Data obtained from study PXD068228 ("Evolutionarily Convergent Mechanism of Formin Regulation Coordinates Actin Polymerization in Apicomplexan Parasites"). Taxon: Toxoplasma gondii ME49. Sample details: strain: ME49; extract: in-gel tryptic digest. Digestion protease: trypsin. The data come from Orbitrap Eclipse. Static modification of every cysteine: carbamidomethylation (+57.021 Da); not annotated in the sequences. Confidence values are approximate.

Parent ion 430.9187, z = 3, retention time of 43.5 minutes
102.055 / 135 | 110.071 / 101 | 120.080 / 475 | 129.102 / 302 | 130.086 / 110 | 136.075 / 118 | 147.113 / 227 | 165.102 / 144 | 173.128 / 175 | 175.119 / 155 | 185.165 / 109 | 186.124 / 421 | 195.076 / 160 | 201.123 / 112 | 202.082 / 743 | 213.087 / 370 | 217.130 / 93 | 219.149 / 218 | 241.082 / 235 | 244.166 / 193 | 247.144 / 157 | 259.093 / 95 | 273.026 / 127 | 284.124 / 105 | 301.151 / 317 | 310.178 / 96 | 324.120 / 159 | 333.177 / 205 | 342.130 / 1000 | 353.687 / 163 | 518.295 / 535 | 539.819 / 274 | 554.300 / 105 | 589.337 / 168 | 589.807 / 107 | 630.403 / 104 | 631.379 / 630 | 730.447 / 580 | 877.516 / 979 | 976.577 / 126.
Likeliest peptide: ISNVFVIGKGEK
Conf.: 99%
Molecular formula: C59H99N15O17; Precursor mass error: -0.1 ppm; Bonds covered: 9 of 11; Source protein: Ribosomal protein RPS4 (RPS4, A0A125YYJ1); Protein's organism: Toxoplasma gondii; Measured neutral mass: 1289.734 Da
Ion assignments: 147.113 [y1] | 333.177 [y3] | 518.295 [y5] | 631.379 [y6] | 730.447 [y7] | 877.516 [y8] | 976.577 [y9] | 589.337 [y11++] | 201.123 [b2] | 129.102 [y1-H2O] | 130.086 [y1-NH3] | 173.128 [a2] | 186.124 [internal-GK] | 202.082 [internal-SN] | 219.149 [internal-VF-CO] | 247.144 [internal-VF] | 301.151 [internal-SNV] | 102.055 [Imm-E] | 120.080 [Imm-F]